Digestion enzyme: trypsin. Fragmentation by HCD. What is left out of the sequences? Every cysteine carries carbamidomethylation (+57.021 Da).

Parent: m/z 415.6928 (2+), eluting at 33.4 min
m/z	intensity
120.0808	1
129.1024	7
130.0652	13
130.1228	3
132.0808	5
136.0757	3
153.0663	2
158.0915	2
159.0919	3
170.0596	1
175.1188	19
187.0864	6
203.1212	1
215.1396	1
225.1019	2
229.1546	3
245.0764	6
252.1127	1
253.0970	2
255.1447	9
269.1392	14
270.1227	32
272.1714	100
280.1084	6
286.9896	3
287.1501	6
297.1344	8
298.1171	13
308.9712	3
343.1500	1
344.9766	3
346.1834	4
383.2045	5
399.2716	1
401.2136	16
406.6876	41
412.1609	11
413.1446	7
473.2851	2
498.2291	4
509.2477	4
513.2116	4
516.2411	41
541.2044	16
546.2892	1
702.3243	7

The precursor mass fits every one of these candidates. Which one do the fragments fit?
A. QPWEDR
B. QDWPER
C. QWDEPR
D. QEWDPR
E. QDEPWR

C fits best. b and y ions matched in the spectrum: 2 for A, 3 for B, 5 for C, 3 for D and 2 for E.

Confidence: secure
Identified fragments: [(158.0915, "y1-NH3"), (159.0919, "Imm-W"), (175.1188, "y1"), (245.0764, "DE internal"), (255.1447, "y2-NH3"), (272.1714, "y2"), (287.1501, "a2"), (297.1344, "b2-H2O"), (298.1171, "b2-NH3"), (343.1500, "y5-NH3++"), (383.2045, "y3-H2O"), (401.2136, "y3"), (406.6876, "precursor-H2O++"), (412.1609, "b3-H2O"), (413.1446, "b3-NH3"), (498.2291, "y4-H2O"), (516.2411, "y4"), (541.2044, "b4-H2O"), (702.3243, "y5")]